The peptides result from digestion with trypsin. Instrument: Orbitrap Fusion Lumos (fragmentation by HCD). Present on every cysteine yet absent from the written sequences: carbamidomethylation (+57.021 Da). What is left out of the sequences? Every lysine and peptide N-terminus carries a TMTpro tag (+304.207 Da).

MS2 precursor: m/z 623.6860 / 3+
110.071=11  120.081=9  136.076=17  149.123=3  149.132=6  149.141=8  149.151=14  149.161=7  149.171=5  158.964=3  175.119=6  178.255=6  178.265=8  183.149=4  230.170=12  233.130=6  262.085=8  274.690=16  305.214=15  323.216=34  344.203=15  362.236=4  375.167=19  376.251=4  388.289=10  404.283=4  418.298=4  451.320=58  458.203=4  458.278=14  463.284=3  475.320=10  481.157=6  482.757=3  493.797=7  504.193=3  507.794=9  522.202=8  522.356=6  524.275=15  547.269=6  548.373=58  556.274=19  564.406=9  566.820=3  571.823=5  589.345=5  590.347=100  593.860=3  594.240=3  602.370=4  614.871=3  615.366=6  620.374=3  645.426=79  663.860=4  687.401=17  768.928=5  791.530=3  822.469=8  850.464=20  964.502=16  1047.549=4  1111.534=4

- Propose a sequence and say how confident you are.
  GLDPYNM[Oxidation]LPPK
Chance of being right: 0.99

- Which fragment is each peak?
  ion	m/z
imm. Y	136.076
int NM[Oxidation]	262.085
y2++	274.690
tag ion	305.214
y3++	323.216
b1+	362.236
int PYN	375.167
y1+	451.320
b2+	475.320
int PYNM[Oxidation]	522.202
y2+	548.373
b3+	590.347
y3+	645.426
b4+	687.401
a5+	822.469
b5+	850.464
b6+	964.502
b7-CH4SO+	1047.549
b7+	1111.534

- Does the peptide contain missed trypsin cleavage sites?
  The peptide contains none.

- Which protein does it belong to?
  Cytochrome c oxidase subunit 5B, mitochondrial (Cox5b, P19536), residues 57 to 67; the same sequence is also encoded elsewhere (other genes: 1).

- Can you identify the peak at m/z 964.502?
  At m/z 964.502 the ion is b6+, which denotes the first 6 residues (GLDPYN), charge 1+.

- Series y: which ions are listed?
  y1, y2 and y3.